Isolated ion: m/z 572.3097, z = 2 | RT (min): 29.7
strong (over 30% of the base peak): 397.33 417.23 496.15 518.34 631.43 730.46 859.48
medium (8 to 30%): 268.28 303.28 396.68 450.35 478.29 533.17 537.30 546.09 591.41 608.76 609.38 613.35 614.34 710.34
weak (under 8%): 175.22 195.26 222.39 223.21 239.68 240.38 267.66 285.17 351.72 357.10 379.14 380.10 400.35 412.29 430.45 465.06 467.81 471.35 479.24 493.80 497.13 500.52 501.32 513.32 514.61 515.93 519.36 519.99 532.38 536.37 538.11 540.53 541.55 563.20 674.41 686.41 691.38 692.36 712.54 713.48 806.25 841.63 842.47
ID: (+57.02)-QVEVLTNQR
Chance of being right: 0.55
Alternatives: none close
Annotation:
- 175.22: y1
- 268.28: b2-NH3
- 303.28: y2
- 417.23: y3
- 501.32: y4-NH3
- 513.32: b4
- 518.34: y4
- 519.36: y4 M+1
- 609.38: b5-NH3
- 613.35: y5-H2O
- 631.43: y5
- 710.34: b6-NH3
- 712.54: y6-H2O
- 730.46: y6
- 859.48: y7

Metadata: The analysed material came from Mus musculus. The study maps proteins that bind the cardiac ryanodine receptor RyR2 in mouse ventricles and asks how phosphorylation at serine 2814 changes these interactions. Wild-type ventricular lysates were pulled down with anti-RyR2 antibody, IgG isotype control or beads only. Parallel anti-RyR2 pull-downs were done from wild-type, S2814A (non-phosphorylatable) and S2814D (phosphomimetic) knock-in mice. Recorded for this sample: material: heart ventricle lysate; treatment: no antibody (beads only). Proteolysis: trypsin. MS2 spectra: CID, acquired on LTQ Orbitrap Discovery. Fragment m/z values are accurate only to about 0.5.